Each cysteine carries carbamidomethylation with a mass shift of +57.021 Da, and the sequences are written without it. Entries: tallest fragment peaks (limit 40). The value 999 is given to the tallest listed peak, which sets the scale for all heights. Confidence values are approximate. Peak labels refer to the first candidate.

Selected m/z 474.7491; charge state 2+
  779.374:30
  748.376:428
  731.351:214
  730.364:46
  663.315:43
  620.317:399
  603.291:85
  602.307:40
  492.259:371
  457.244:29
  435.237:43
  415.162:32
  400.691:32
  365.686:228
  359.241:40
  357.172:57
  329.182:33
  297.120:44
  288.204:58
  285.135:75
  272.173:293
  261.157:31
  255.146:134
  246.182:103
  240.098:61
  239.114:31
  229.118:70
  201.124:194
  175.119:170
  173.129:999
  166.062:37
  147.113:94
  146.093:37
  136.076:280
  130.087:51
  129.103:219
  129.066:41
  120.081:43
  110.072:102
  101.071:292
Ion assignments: 175.119 y1 +R | 272.173 y2 +P | 435.237 y3 +Y | 492.259 y4 +G | 620.317 y5 +Q | 748.376 y6 +Q | 201.124 b2 +SL | 329.182 b3 +Q | 457.244 b4 +Q | 255.146 y2-17 | 603.291 y5-17 | 731.351 y6-17 | 173.129 a2 | 101.071 immonium Q | 136.076 immonium Y
Peptide matches:
1. SLQQGYPR	near certain
Mods: none | Elemental formula: C41H65N13O13 | Explained intensity: 71% | Bond coverage: 6 of 7 | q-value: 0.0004 | Source protein: Myrosinase 1-like (A0A8R2C5V9) | Location: 300-307 | Organism: Bombyx mori | Observed mass: 947.484 Da | Stretches of unproven order: S1-L2

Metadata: Sample: Bombyx mori. Digest: trypsin. MS instrument: Orbitrap Exploris 480 | fragmentation: HCD.